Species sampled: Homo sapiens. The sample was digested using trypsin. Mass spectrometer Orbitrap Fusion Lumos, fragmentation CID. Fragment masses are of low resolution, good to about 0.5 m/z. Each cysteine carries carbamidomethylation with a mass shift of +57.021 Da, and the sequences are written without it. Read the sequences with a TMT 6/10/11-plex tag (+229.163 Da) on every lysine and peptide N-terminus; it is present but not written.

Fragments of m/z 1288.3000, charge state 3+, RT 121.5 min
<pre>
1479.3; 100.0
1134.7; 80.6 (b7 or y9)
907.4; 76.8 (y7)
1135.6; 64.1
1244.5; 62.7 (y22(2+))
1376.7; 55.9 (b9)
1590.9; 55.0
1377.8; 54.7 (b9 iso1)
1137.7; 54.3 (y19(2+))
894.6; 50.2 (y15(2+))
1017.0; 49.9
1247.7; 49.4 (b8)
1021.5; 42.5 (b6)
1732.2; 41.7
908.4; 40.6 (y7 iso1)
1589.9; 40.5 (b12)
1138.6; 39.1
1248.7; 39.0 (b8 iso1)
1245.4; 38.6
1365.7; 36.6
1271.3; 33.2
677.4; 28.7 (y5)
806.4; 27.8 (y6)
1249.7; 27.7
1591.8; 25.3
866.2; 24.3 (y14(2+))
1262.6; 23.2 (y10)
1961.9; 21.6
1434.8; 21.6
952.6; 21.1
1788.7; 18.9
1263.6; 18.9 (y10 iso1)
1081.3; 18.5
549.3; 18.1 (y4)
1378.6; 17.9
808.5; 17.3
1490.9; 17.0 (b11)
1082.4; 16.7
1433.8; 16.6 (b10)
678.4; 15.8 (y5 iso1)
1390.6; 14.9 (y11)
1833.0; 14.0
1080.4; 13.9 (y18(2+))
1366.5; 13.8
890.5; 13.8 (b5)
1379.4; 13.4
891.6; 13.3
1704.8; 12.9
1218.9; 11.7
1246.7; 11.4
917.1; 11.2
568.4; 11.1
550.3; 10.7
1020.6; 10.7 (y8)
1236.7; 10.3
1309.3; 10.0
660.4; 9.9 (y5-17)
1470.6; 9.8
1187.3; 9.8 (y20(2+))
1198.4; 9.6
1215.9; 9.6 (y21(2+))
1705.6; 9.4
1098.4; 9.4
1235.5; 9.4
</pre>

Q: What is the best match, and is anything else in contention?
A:
  QIYQQMLLEGGVNQEDGPDQQQNLTEQFLNR 0.99

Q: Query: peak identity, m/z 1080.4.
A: The peak at m/z 1080.4 belongs to y18(2+), i.e. the last 18 residues (QEDGPDQQQNLTEQFLNR), charge 2+.

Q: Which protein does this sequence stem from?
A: WD repeat-containing protein 47 (WDR47, O94967), residues 448 to 478.

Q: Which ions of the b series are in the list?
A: b5, b6, b8, b9, b10, b11 and b12.